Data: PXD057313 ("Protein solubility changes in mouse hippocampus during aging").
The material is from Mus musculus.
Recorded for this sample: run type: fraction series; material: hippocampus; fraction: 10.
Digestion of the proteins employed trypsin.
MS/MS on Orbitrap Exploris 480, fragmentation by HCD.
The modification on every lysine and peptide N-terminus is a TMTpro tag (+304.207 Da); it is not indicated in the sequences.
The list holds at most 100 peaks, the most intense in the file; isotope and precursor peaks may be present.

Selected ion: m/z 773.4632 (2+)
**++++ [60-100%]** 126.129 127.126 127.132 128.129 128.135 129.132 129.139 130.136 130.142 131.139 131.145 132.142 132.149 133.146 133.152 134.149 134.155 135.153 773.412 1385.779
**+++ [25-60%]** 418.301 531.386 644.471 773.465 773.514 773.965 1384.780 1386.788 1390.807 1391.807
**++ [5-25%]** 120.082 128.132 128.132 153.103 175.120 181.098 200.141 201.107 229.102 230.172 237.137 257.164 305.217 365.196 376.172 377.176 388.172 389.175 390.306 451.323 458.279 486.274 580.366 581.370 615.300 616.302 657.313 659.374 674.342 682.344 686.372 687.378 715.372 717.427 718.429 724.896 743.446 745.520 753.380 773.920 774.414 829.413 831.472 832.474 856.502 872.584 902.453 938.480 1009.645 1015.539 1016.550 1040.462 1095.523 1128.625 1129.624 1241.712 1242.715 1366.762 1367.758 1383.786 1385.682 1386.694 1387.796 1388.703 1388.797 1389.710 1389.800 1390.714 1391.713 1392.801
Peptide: LILEVHQFSR, firm, 98%
Monoisotopic mass: 1544.9000 Da; Precursor error: +7.7 ppm; Bond coverage: 6 of 9; Species: Mus musculus; Observed mass: 1544.912 Da; Order taken from the database: E4-V5, Q7-S9
Peak assignments: y1 175.120; y5 674.342; y7 902.453; y8 1015.539; y9 1128.625; b1 418.301; b2 531.386; b3 644.471; b5 872.584; b6 1009.645; y5-NH3 657.313; a1 390.306; parent^2 773.465; int(VHQ) 365.196; imm F 120.082; cleaved tag 305.217; reporter ion 126.129; reporter ion 127.126; reporter ion 127.132; reporter ion 128.129; reporter ion 128.132; reporter ion 128.132; reporter ion 128.135; reporter ion 129.132; reporter ion 129.139; reporter ion 130.136; reporter ion 130.142; reporter ion 131.139; reporter ion 131.145; reporter ion 132.142; reporter ion 132.149; reporter ion 133.146; reporter ion 133.152; reporter ion 134.149; reporter ion 134.155; reporter ion 135.153; parent^2 13C 773.965; y8 13C 1016.550; y9 13C 1129.624